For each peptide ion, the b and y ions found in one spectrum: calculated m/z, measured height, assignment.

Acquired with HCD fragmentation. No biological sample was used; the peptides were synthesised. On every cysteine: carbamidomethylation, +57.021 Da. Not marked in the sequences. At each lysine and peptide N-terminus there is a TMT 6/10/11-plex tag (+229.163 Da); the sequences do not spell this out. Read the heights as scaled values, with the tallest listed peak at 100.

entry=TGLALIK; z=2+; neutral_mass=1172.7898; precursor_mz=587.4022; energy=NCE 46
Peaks
(331.218,25.0%) "b1";(376.276,57.0%) "y1";(388.239,51.0%) "b2"
(489.360,37.0%) "y2";(501.323,75.0%) "b3";(572.361,100.0%) "b4"
(602.444,19.0%) "y3";(673.481,15.0%) "y4";(685.445,46.0%) "b5"
(786.565,4.0%) "y5";(798.529,9.0%) "b6";(843.586,8.0%) "y6"
//

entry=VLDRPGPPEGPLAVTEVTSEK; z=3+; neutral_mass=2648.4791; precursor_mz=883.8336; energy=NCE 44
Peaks
(329.239,89.0%) "b1";(357.229,8.0%) "b4(2+)";(376.276,100.0%) "y1"
(442.323,34.0%) "b2";(482.793,9.0%) "b7(2+)";(505.318,30.0%) "y2"
(531.319,7.0%) "b8(2+)";(557.350,99.0%) "b3";(592.350,52.0%) "y3"
(595.840,25.0%) "b9(2+)";(596.835,6.0%) "y9(2+)";(624.351,29.0%) "b10(2+)"
(672.877,38.0%) "b11(2+)";(693.398,61.0%) "y4";(713.451,16.0%) "b4"
(729.419,45.0%) "b12(2+)";(764.938,40.0%) "b13(2+)";(792.466,26.0%) "y5"
(810.503,3.0%) "b5";(814.472,11.0%) "b14(2+)";(864.996,7.0%) "b15(2+)"
(867.525,6.0%) "b6";(920.499,4.0%) "y16(2+)";(921.509,13.0%) "y6"
(929.517,6.0%) "b16(2+)";(1022.557,17.0%) "y7";(1121.625,6.0%) "y8"
(1190.673,16.0%) "b9";(1192.662,6.0%) "y9";(1247.695,15.0%) "b10"
(1344.747,8.0%) "b11"
//

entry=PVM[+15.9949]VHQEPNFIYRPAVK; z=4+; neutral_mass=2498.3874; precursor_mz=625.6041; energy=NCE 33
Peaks
(322.221,1.1%) "y4(2+)";(359.232,3.4%) "y7(3+)";(376.276,6.7%) "y1"
(405.231,16.9%) "b5(2+)";(426.291,4.5%) "b2";(469.260,18.0%) "b6(2+)"
(475.344,2.2%) "y2";(478.620,7.9%) "y10(3+)";(481.803,3.4%) "y6(2+)"
(533.781,30.3%) "b7(2+)";(538.345,4.5%) "y7(2+)";(546.381,1.1%) "y3"
(564.321,1.1%) "y12(3+)";(573.327,9.0%) "b3";(610.007,7.9%) "y13(3+)"
(611.879,6.7%) "y8(2+)";(619.661,10.1%) "b13(3+)";(639.329,2.2%) "b9(2+)"
(643.434,12.4%) "y4";(668.901,7.9%) "y9(2+)";(672.395,13.5%) "b4"
(712.863,4.5%) "b10(2+)";(717.427,100.0%) "y10(2+)";(769.405,2.2%) "b11(2+)"
(781.948,28.1%) "y11(2+)";(809.454,5.6%) "b5";(845.978,31.5%) "y12(2+)"
(914.507,3.4%) "y13(2+)";(1066.555,1.1%) "b7"
//

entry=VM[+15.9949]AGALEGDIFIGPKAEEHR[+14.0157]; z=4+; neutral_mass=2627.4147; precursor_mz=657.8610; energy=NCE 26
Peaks
(189.135,3.0%) "y1";(326.194,6.0%) "y2";(370.547,3.0%) "y7(3+)"
(389.554,7.0%) "y8(3+)";(427.249,7.0%) "y9(3+)";(455.236,2.0%) "y3"
(476.274,14.0%) "b2";(513.966,6.0%) "y11(3+)";(547.311,3.0%) "b3"
(552.309,1.0%) "y12(3+)";(555.317,37.0%) "y7(2+)";(571.316,4.0%) "y13(3+)"
(583.828,100.0%) "y8(2+)";(604.333,13.0%) "b4";(614.330,7.0%) "y14(3+)"
(640.370,65.0%) "y9(2+)";(652.025,7.0%) "y15(3+)";(655.316,1.0%) "y5"
(675.370,72.0%) "b5";(713.904,92.0%) "y10(2+)";(770.446,19.0%) "y11(2+)"
(788.454,27.0%) "b6";(827.959,13.0%) "y12(2+)";(856.470,57.0%) "y13(2+)"
(917.496,6.0%) "b7";(920.991,28.0%) "y14(2+)";(974.518,2.0%) "b8"
(977.533,5.0%) "y15(2+)";(1089.545,26.0%) "b9";(1202.629,6.0%) "b10"
(1349.697,2.0%) "b11"
//

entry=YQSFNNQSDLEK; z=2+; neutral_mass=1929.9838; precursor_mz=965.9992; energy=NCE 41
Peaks
(376.276,86.0%) "y1";(393.234,100.0%) "b1";(505.318,36.0%) "y2"
(521.292,92.0%) "b2";(608.324,57.0%) "b3";(618.402,55.0%) "y3"
(733.429,15.0%) "y4";(755.393,22.0%) "b4";(820.461,23.0%) "y5"
(869.435,35.0%) "b5";(948.520,8.0%) "y6";(983.478,20.0%) "b6"
(1062.563,6.0%) "y7";(1111.537,7.0%) "b7";(1313.596,16.0%) "b9"
(1410.706,5.0%) "y10"
//

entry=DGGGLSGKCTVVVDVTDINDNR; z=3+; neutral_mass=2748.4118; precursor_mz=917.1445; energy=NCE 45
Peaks
(175.119,40.0%) "y1";(289.162,100.0%) "y2";(345.197,29.0%) "b1"
(402.219,5.0%) "b2";(404.189,5.0%) "y3";(459.240,8.0%) "b3"
(516.262,27.0%) "b4";(518.232,6.0%) "y4";(565.832,11.0%) "b8(2+)"
(629.346,19.0%) "b5";(631.316,45.0%) "y5";(645.847,9.0%) "b9(2+)"
(696.371,25.0%) "b10(2+)";(716.378,10.0%) "b6";(745.906,14.0%) "b11(2+)"
(773.399,7.0%) "b7";(795.440,7.0%) "b12(2+)";(902.487,12.0%) "b14(2+)"
(946.459,23.0%) "y8";(1061.486,6.0%) "y9";(1160.554,5.0%) "y10"
(1259.623,5.0%) "y11"
//

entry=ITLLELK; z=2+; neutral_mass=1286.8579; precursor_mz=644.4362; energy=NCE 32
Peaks
(343.254,100.0%) "b1";(376.276,55.0%) "y1";(444.302,46.0%) "b2"
(489.360,55.0%) "y2";(557.386,45.0%) "b3";(618.402,42.0%) "y3"
(670.470,28.0%) "b4";(731.486,33.0%) "y4";(799.513,31.0%) "b5"
(844.570,17.0%) "y5";(912.597,13.0%) "b6";(945.618,54.0%) "y6"
//

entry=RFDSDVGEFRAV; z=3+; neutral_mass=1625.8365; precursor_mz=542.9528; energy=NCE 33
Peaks
(118.086,7.0%) "y1";(189.123,4.0%) "y2";(193.639,3.0%) "b1(2+)"
(324.687,95.0%) "b3(2+)";(368.203,5.0%) "b4(2+)";(425.716,100.0%) "b5(2+)"
(475.251,12.0%) "b6(2+)";(490.246,2.0%) "y9(2+)";(492.293,31.0%) "y4"
(503.761,8.0%) "b7(2+)";(568.283,46.0%) "b8(2+)";(621.336,4.0%) "y5"
(641.817,6.0%) "b9(2+)";(678.357,35.0%) "y6";(777.425,29.0%) "y7"
(850.426,3.0%) "b5";(892.452,3.0%) "y8";(979.484,22.0%) "y9"
//

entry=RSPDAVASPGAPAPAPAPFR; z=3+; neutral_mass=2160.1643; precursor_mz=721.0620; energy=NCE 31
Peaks
(175.119,3.8%) "y1";(294.169,11.5%) "y5(2+)";(343.195,32.7%) "b4(2+)"
(378.214,34.6%) "y7(2+)";(378.714,17.3%) "b5(2+)";(413.732,3.8%) "y8(2+)"
(419.240,5.8%) "y3";(428.248,13.5%) "b6(2+)";(462.259,19.2%) "y9(2+)"
(463.766,30.8%) "b7(2+)";(490.277,1.9%) "y4";(497.777,3.8%) "y10(2+)"
(507.283,57.7%) "b8(2+)";(555.809,5.8%) "b9(2+)";(574.814,26.9%) "y12(2+)"
(584.320,53.9%) "b10(2+)";(587.330,30.8%) "y5";(618.330,3.8%) "y13(2+)"
(619.838,92.3%) "b11(2+)";(658.367,5.8%) "y6";(668.365,13.5%) "b12(2+)"
(685.383,7.7%) "b4";(703.883,30.8%) "b13(2+)";(755.420,71.1%) "y7"
(756.420,25.0%) "b5";(787.928,7.7%) "b15(2+)";(826.457,13.5%) "y8"
(855.489,7.7%) "b6";(871.973,3.8%) "b17(2+)";(923.510,100.0%) "y9"
(926.526,13.5%) "b7";(994.547,7.7%) "y10";(1013.558,28.9%) "b8"
(1051.568,13.5%) "y11";(1148.621,30.8%) "y12";(1167.632,5.8%) "b10"
(1235.653,7.7%) "y13";(1238.669,25.0%) "b11";(1306.690,3.8%) "y14"
(1406.759,5.8%) "b13";(1476.796,5.8%) "y16"
//

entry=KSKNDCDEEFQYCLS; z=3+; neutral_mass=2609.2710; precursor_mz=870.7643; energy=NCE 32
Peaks
(219.134,11.3%) "y2";(294.218,2.8%) "b1(2+)";(379.165,9.9%) "y3"
(516.363,4.2%) "b3(2+)";(542.228,1.4%) "y4";(573.384,4.2%) "b4(2+)"
(587.428,5.6%) "b1";(630.898,52.1%) "b5(2+)";(710.913,2.8%) "b6(2+)"
(768.426,69.0%) "b7(2+)";(832.948,22.5%) "b8(2+)";(897.469,87.3%) "b9(2+)"
(971.003,67.6%) "b10(2+)";(1035.032,100.0%) "b11(2+)";(1116.564,31.0%) "b12(2+)"
(1196.579,8.5%) "b13(2+)";(1260.788,2.8%) "b5"
//